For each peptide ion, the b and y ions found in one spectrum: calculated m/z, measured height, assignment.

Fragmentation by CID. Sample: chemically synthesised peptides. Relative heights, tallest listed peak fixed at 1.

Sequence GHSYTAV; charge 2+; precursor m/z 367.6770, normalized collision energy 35
(118.09,0.20) "y1"
(189.12,0.07) "y2"
(195.09,0.01) "b2"
(223.10,0.01) "b4++"
(273.62,0.01) "b5++"
(282.12,0.01) "b3"
(290.17,0.02) "y3"
(309.14,0.11) "b6++"
(339.17,0.01) "y6++"
(445.18,0.02) "b4"
(453.23,0.01) "y4"
(540.27,0.01) "y5"
(546.23,0.11) "b5"
(617.27,1.00) "b6"
(677.33,0.01) "y6"

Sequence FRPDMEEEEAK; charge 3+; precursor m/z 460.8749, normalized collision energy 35
(147.11,0.05) "y1"
(174.10,0.01) "y3++"
(201.12,0.02) "b3++"
(218.15,0.16) "y2"
(238.62,0.01) "y4++"
(258.63,0.07) "b4++"
(303.14,0.08) "y5++"
(304.18,0.24) "b2"
(324.15,0.27) "b5++"
(347.19,0.12) "y3"
(367.66,0.11) "y6++"
(388.67,1.00) "b6++"
(401.23,0.01) "b3"
(433.18,0.12) "y7++"
(453.19,0.41) "b7++"
(476.24,0.39) "y4"
(490.70,0.01) "y8++"
(516.26,0.21) "b4"
(517.72,0.16) "b8++"
(539.22,0.15) "y9++"
(582.24,0.18) "b9++"
(605.28,0.99) "y5"
(617.76,0.17) "b10++"
(647.30,0.35) "b5"
(734.32,0.30) "y6"
(776.34,0.14) "b6"
(865.36,0.01) "y7"
(905.38,0.01) "b7"
(980.39,0.01) "y8"
(1034.42,0.01) "b8"

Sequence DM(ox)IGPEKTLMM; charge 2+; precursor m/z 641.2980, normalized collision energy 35
(263.07,0.14) "b2"
(281.10,0.33) "y2"
(312.17,0.02) "y5++"
(376.15,0.09) "b3"
(394.18,0.04) "y3"
(394.19,0.04) "b7++"
(425.21,0.02) "y7++"
(433.18,0.10) "b4"
(444.71,0.02) "b8++"
(453.72,0.04) "y8++"
(495.23,0.06) "y4"
(510.27,0.14) "y9++"
(530.23,0.02) "b5"
(566.77,0.95) "b10++"
(583.78,0.12) "y10++"
(623.33,0.39) "y5"
(659.27,0.08) "b6"
(752.37,0.02) "y6"
(787.37,0.10) "b7"
(849.42,0.26) "y7"
(888.41,0.12) "b8"
(906.44,0.35) "y8"
(1001.50,1.00) "b9"
(1019.53,0.19) "y9"
(1132.54,0.42) "b10"
(1166.56,0.01) "y10"

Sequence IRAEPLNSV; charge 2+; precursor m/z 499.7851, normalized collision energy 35
(205.12,0.17) "y2"
(270.19,0.03) "b2"
(284.17,0.01) "b5++"
(319.16,0.07) "y3"
(341.23,0.03) "b3"
(397.73,0.11) "b7++"
(432.25,0.11) "y4"
(441.25,1.00) "b8++"
(443.24,0.01) "y8++"
(470.27,0.41) "b4"
(529.30,0.29) "y5"
(567.32,0.01) "b5"
(658.34,0.01) "y6"
(680.41,0.26) "b6"
(729.38,0.03) "y7"
(794.45,0.37) "b7"
(881.48,0.09) "b8"
(885.48,0.01) "y8"

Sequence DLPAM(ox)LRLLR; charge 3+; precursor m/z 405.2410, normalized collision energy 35
(175.12,0.01) "y1"
(201.15,0.30) "y3++"
(229.12,0.22) "b2"
(279.20,0.01) "y4++"
(288.20,0.01) "y2"
(326.17,0.01) "b3"
(335.74,0.01) "y5++"
(397.21,0.02) "b4"
(401.29,0.01) "y3"
(407.22,0.01) "b7++"
(409.26,0.01) "y6++"
(444.78,0.09) "y7++"
(463.76,0.01) "b8++"
(493.30,1.00) "y8++"
(520.30,0.01) "b9++"
(544.24,0.01) "b5"
(549.84,0.01) "y9++"
(670.47,0.01) "y5"
(813.43,0.01) "b7"
(817.51,0.01) "y6"
(888.54,0.01) "y7"

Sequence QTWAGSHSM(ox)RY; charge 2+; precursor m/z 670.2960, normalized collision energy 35
(230.11,0.07) "b2"
(338.18,0.06) "y2"
(355.16,0.03) "y5++"
(416.19,0.14) "b3"
(427.18,0.17) "y7++"
(428.19,0.02) "b8++"
(462.70,0.13) "y8++"
(485.22,0.21) "y3"
(487.23,0.14) "b4"
(501.71,0.02) "b9++"
(555.74,0.91) "y9++"
(572.25,0.68) "y4"
(579.76,1.00) "b10++"
(606.27,0.34) "y10++"
(631.28,0.18) "b6"
(709.31,0.33) "y5"
(768.34,0.10) "b7"
(796.34,0.25) "y6"
(853.36,0.81) "y7"
(855.37,0.11) "b8"
(924.40,0.48) "y8"
(1002.41,0.04) "b9"
(1110.48,0.26) "y9"
(1158.51,0.01) "b10"
(1211.53,0.02) "y10"

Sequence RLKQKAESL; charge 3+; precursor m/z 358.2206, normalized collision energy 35
(132.10,0.12) "y1"
(199.65,0.01) "b3++"
(219.13,0.08) "y2"
(263.68,0.01) "b4++"
(270.19,0.05) "b2"
(274.16,0.01) "y5++"
(327.72,0.06) "b5++"
(338.19,0.05) "y6++"
(363.24,0.01) "b6++"
(398.29,0.09) "b3"
(402.23,0.01) "y7++"
(419.21,0.04) "y4"
(427.76,0.27) "b7++"
(471.28,1.00) "b8++"
(526.35,0.01) "b4"
(547.31,0.03) "y5"
(654.44,0.01) "b5"
(675.37,0.01) "y6"
(725.48,0.01) "b6"

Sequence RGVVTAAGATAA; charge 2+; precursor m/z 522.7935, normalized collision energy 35
(161.09,0.04) "y2"
(214.13,0.01) "b2"
(262.14,0.10) "y3"
(313.20,0.01) "b3"
(333.18,0.02) "y4"
(390.20,0.07) "y5"
(392.23,0.09) "b9++"
(412.27,0.05) "b4"
(442.75,0.57) "b10++"
(461.24,0.07) "y6"
(478.27,1.00) "b11++"
(532.27,0.01) "y7"
(584.35,0.08) "b6"
(633.32,0.04) "y8"
(655.39,0.13) "b7"
(712.41,0.04) "b8"
(732.39,0.01) "y9"
(783.45,0.35) "b9"
(831.46,0.01) "y10"
(884.49,0.30) "b10"
(955.53,0.01) "b11"